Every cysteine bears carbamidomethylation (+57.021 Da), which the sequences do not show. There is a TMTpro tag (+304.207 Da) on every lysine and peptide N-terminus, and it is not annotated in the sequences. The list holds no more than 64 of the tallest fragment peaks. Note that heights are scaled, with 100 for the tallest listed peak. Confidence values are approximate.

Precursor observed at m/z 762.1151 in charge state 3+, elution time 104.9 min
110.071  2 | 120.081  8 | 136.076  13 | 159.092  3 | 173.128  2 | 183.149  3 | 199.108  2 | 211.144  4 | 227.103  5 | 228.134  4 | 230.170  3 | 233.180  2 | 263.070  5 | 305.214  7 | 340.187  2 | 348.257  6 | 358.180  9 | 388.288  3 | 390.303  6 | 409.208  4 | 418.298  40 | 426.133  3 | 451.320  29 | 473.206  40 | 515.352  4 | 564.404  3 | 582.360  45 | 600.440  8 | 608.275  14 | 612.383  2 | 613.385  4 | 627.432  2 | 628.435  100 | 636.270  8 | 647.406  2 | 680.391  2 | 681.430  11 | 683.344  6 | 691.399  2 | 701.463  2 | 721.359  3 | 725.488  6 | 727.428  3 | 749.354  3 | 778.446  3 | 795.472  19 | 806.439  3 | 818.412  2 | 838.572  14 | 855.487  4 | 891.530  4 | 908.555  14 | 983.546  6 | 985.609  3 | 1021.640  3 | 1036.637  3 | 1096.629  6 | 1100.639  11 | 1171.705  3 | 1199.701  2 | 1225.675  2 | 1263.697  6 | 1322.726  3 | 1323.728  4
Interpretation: IPIPLM[Oxidation]DYILNVMK
Est. probability: 99%
Formula: C94[13C]14H180N18[15N]4O26S2
Precursor mass error: +0.1 ppm
Backbone bonds with an ion: 13 of 13
Annotated peaks: imm Y = 136.076, PI-CO internal = 183.149, PI internal = 211.144, LN internal = 228.134, M[Oxidation]D internal = 263.070, cleaved tag = 305.214, PLM[Oxidation] internal = 358.180, a_1 = 390.303, b_1 = 418.298, M[Oxidation]DY internal = 426.133, y_1 = 451.320, PLM[Oxidation]D internal = 473.206, b_2 = 515.352, y_2 = 582.360, a_3 = 600.440, b_3 = 628.435, PLM[Oxidation]DY internal = 636.270, y_3 = 681.430, PIPLM[Oxidation]D internal = 683.344, b_4 = 725.488, PLM[Oxidation]DYI internal = 749.354, y_4-NH3 = 778.446, y_4 = 795.472, b_5 = 838.572, y_5-NH3 = 891.530, y_5 = 908.555, b_6 = 985.609, y_6 = 1021.640, b_7-CH4SO = 1036.637, b_7 = 1100.639, b_8-CH4SO = 1199.701, b_8 = 1263.697

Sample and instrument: The sample derives from Rattus norvegicus. Sample conditions: material: hippocampus; time: aged (70 weeks old at start); tmt mix: ethanol gavage and water gavage rats; fraction: 1. Digestion enzyme: trypsin. MS used: Q Exactive HF.